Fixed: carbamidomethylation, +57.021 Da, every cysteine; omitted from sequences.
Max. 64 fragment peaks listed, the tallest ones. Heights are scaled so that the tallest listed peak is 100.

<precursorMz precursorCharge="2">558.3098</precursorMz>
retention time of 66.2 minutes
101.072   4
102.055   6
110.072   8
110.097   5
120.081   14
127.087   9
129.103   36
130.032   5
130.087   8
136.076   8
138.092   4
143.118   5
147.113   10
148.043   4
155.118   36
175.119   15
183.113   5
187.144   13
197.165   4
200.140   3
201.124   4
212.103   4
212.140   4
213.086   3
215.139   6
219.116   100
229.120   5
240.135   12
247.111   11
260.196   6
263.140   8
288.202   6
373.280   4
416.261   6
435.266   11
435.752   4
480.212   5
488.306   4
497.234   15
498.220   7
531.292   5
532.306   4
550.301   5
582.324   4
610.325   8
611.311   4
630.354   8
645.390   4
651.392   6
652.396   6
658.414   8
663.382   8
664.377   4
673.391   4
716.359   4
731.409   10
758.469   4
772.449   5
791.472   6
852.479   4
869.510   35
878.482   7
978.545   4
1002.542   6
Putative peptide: M[Oxidation]VPNGLDILK
Match probability: 99%
Alternatives: none
Calculated mass: 1114.6056 Da
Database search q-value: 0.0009
From protein: Glycogen debranching enzyme (AGL, P35573)
Stretches of unproven order: M1-V2, G5-L6
Assignments:
129.103: y1-H2O
130.087: y1-NH3
147.113: y1
183.113: b2-CH4SO
219.116: a2
247.111: b2
260.196: y2
373.280: y3
488.306: y4
497.234: internal PNGLD
658.414: y6
772.449: y7
852.479: y8-NH3
869.510: y8

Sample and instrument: The material is from Homo sapiens. Recorded for this sample: strain: VCaP; material: prostate cancer cell line. The enzyme used for digestion was trypsin. Acquisition: HCD on Q Exactive Plus.